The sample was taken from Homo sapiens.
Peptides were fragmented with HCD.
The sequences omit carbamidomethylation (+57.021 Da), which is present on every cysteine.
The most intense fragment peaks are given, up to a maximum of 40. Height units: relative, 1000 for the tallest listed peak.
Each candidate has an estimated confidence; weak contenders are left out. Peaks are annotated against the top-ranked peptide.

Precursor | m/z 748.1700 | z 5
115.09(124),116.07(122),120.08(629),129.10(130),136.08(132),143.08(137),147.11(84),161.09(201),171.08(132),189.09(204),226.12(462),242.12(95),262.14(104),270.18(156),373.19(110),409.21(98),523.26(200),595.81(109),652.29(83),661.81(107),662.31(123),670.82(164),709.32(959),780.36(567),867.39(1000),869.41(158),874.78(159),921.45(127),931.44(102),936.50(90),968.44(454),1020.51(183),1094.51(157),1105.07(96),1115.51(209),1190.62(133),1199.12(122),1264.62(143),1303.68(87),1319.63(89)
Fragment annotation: F immonium at 120.08, y1-H2O+ at 129.10, Y immonium at 136.08, y1+ at 147.11, a2+ at 161.09, b2-H2O+ at 171.08, b2+ at 189.09, internal PQ at 226.12, b3-H2O+ at 242.12, y2+ at 262.14, internal GLV at 270.18, internal PQF at 373.19, y3+ at 409.21, y4+ at 523.26, b12++ at 595.81, y12-H2O++ at 661.81, y12-NH3++ at 662.31, y12++ at 670.82, y6+ at 709.32, y7+ at 780.36, y8+ at 867.39, b24+++ at 874.78, b9+ at 921.45, y9+ at 968.44, b10+ at 1020.51, y10+ at 1115.51, b12+ at 1190.62, b22++ at 1199.12
Possible identities:
- STADM[Oxidation]TKGLVLGIYSKEKEDDVPQFTSAGENFDK: highly likely, 90%
Molecular formula: C162H254N40O59S; Taxon: Homo sapiens; Measured neutral mass: 3735.814 Da